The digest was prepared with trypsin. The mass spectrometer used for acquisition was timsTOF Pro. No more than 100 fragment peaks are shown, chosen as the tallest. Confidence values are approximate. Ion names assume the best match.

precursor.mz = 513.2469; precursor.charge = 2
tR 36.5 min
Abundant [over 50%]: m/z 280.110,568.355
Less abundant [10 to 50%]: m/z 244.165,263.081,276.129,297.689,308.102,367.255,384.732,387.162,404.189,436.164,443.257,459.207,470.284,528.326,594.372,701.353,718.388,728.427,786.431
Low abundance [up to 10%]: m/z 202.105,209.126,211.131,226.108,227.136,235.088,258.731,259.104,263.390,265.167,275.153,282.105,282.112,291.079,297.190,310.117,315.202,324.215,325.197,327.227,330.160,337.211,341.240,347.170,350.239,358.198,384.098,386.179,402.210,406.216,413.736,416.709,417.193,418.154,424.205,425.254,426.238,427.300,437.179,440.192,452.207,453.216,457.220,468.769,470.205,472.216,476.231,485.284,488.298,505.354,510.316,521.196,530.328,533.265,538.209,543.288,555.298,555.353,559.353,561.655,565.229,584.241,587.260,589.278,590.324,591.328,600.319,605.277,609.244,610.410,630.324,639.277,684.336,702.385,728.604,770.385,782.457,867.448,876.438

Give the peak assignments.
- 244.165: y2
- 315.202: y3
- 443.257: y4
- 590.324: y5
- 718.388: y6
- 308.102: b2
- 436.164: b3
- 227.136: y2-NH3
- 297.190: y3-H2O
- 426.238: y4-NH3
- 701.353: y6-NH3
- 418.154: b3-H2O
- 565.229: b4-H2O
- 280.110: a2
- 347.170: int(FQA)
- 404.189: int(QFQ)

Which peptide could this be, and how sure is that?
C(cam)FQFQAPK [99%]

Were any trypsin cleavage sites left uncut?
It has none.

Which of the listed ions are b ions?
b2 and b3.

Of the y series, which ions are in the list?
y2, y3, y4, y5 and y6.

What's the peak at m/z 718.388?
The peak at m/z 718.388 comes from y6, that is, the last 6 residues (QFQAPK), charge 1+.